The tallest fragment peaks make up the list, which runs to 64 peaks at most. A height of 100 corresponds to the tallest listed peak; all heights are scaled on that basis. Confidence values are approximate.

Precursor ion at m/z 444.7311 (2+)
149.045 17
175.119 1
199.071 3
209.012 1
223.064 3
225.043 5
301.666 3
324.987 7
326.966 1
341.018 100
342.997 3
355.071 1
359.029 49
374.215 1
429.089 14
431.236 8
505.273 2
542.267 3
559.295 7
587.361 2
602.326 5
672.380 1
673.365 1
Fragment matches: 175.119 [y1], 374.215 [y4], 431.236 [y5], 559.295 [y6], 672.380 [y7], 542.267 [y6-NH3], 199.071 [b2-H2O]
Suggested sequence: ESIQGGAAR
How sure: fairly confident
Modified residues: none
Formula: C35H61N13O14
Monoisotopic mass: 887.4461 Da
Precursor error: +1.7 ppm
Share of listed intensity explained: 10%
Backbone bonds with an ion: 5 of 8
Source protein: Phosphatidylinositol 4-phosphate 5-kinase type-1 gamma (PIP5K1C, O60331)
Protein positions: 359-367
Organism: Homo sapiens
Measured neutral mass: 887.448 Da
Order taken from the database: E1-S2, G6-A8

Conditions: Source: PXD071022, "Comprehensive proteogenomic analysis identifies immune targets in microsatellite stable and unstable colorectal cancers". Organism(s): Homo sapiens. Recorded for this sample: material: primary tumor tissue (colon); clinical group: colorectal adenocarcinoma; extract: HLA class I peptides (W6/32 immunoprecipitation). Was there a digestion step? No, the peptides were measured without protease treatment. The spectra were recorded on Orbitrap Ascend.